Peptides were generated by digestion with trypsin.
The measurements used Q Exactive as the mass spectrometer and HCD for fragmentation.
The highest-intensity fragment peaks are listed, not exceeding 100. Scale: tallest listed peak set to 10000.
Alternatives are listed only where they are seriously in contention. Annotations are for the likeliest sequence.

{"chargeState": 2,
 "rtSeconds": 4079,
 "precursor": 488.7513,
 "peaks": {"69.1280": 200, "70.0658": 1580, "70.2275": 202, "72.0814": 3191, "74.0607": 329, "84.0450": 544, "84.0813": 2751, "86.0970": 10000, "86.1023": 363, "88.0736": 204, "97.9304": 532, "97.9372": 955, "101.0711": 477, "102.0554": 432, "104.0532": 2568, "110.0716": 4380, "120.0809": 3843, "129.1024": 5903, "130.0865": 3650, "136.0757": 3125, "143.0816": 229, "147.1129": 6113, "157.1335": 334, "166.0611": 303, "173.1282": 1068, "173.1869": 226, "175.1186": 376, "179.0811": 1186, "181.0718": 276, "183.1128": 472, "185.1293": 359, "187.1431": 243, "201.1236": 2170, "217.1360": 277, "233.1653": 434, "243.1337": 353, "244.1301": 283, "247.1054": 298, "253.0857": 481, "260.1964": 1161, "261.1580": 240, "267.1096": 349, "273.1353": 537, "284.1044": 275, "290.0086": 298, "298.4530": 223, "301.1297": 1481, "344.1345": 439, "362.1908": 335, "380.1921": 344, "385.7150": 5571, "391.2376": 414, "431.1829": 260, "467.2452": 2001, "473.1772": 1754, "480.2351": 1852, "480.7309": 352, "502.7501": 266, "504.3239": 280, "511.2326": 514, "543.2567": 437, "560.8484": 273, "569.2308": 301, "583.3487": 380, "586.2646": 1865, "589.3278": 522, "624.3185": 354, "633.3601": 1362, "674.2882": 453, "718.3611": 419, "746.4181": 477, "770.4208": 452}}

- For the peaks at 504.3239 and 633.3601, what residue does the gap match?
  The step is 129.0362; glutamate (E) has residue mass 129.0426 and matches it.

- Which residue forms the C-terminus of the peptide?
  The residue is lysine (K).

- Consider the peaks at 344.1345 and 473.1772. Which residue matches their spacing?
  The distance between the peaks is 129.0427, which fits the residue mass of glutamate (E), 129.0426.

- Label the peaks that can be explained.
  84.0450 -> imm. E-H2O | 84.0813 -> imm. K-NH3 | 86.0970 -> imm. L/I | 102.0554 -> imm. E | 104.0532 -> imm. M | 110.0716 -> imm. H | 129.1024 -> y1-H2O | 130.0865 -> y1-NH3 | 136.0757 -> imm. Y | 147.1129 -> y1 | 179.0811 -> a1 | 243.1337 -> internal EI | 260.1964 -> y2 | 267.1096 -> internal HE | 344.1345 -> b2 | 380.1921 -> internal HEI | 385.7150 -> y6++ | 391.2376 -> y3 | 473.1772 -> b3 | 480.2351 -> parent-NH3++ | 504.3239 -> y4 | 511.2326 -> internal HEIM | 586.2646 -> b4 | 633.3601 -> y5 | 770.4208 -> y6

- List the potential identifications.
  1. [Carbamyl]-YHEIMIK (0.90)

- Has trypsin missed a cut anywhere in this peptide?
  Zero missed sites.

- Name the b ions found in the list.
  b2, b3 and b4.